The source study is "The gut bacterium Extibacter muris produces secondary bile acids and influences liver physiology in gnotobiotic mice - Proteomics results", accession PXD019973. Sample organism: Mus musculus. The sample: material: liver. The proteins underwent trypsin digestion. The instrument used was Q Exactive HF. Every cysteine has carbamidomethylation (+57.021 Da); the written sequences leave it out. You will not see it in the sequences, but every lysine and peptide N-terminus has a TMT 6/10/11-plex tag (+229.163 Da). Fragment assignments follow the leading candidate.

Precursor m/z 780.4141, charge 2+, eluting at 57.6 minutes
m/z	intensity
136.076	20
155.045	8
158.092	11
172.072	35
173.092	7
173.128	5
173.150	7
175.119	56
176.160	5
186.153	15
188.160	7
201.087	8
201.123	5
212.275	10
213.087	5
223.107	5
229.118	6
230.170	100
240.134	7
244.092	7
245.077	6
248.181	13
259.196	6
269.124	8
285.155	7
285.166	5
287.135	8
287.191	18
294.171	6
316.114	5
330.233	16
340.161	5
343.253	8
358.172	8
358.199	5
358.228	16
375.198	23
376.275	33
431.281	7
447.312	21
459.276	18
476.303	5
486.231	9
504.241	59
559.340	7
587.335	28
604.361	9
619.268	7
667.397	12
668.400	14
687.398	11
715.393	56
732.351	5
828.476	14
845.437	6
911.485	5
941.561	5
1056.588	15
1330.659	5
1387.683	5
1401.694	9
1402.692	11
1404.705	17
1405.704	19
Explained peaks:
230.170  tag ion
504.241  y4
715.393  b5
175.119  y1
587.335  b4
375.198  y3
459.276  b3
287.191  b1
330.233  a2
358.228  b2
1056.588  b8
828.476  b6
687.398  a5
158.092  y1-NH3
486.231  y4-H2O
287.135  y2-NH3
201.087  internal EA
358.172  y3-NH3
173.092  internal AT
559.340  a4
619.268  y5
431.281  a3
245.077  internal DE
259.196  a1
229.118  internal LD
845.437  y7
201.123  internal LD-CO
316.114  internal DEA
732.351  y6
941.561  b7
Sequence: GATQQILDEAER
ID confidence: secure, 99%
PTMs: only the fixed ones; Molecular formula: C62[13C]4H111N18[15N]O24; Calculated monoisotopic mass: 1558.8154 Da; Share of listed intensity explained: 60%; Taxon: Mus musculus